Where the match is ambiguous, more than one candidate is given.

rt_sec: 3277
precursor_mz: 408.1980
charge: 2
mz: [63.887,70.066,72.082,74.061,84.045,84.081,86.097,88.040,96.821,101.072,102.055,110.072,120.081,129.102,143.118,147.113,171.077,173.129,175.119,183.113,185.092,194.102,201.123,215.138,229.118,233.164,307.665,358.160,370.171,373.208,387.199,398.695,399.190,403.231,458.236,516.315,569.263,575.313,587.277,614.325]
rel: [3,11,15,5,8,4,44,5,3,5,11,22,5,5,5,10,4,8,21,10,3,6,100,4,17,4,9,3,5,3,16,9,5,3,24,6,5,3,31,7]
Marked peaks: 70.066 Imm-P, 84.045 Imm-E-18, 86.097 Imm-L/I, 88.040 a1, 102.055 Imm-E, 175.119 y1, 201.123 a2, 229.118 b2, 358.160 b3, 370.171 y3-17, 387.199 y3, 399.190 prec-18^2, 458.236 y4, 569.263 y5-18, 587.277 y5
Peptide: DLEAPDR
Probability: 0.95
Chemical formula: C33H54N10O14 | Calculated mass: 814.3821 Da | Error: -0.8 ppm | Observed mass: 814.381 Da | Order not fixed by the main ion series: D1-L2, P5-D6

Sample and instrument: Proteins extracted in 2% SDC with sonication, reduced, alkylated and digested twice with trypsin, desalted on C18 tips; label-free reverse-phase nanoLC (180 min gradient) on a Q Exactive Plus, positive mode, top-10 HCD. Sample conditions: organism: Synechococcus; treatment: uninfected. Proteolysis was carried out with trypsin. Frag. method: HCD.